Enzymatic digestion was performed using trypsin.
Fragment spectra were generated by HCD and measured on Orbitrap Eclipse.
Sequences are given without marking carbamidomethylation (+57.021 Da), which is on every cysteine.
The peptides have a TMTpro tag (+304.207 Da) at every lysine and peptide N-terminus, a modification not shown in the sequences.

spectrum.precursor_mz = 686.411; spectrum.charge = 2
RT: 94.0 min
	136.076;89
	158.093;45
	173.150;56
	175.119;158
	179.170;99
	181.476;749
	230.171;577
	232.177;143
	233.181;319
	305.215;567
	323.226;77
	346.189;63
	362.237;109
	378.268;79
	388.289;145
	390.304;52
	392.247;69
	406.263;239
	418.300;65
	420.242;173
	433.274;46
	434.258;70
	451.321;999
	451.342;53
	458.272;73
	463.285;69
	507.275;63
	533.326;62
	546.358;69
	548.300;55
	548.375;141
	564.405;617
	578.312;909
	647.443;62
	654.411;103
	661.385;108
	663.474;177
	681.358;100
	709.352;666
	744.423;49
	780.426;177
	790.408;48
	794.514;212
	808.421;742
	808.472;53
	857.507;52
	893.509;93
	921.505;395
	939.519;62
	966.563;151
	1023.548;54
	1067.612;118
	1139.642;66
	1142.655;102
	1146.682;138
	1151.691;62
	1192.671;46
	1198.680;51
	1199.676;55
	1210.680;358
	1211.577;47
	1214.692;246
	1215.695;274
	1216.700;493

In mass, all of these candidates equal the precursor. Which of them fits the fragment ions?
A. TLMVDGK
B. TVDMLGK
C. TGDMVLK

Result: C, TGDMVLK.

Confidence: confident
Peaks accounted for: intact tag (305.215), a1 (378.268), b1 (406.263), y1 (451.321), b2 (463.285), y2 (564.405), b3 (578.312), y3 (663.474), a4 (681.358), b4 (709.352), a5 (780.426), b5-H2O (790.408), y4 (794.514), b5 (808.421), a6 (893.509), b6 (921.505), y6 (966.563)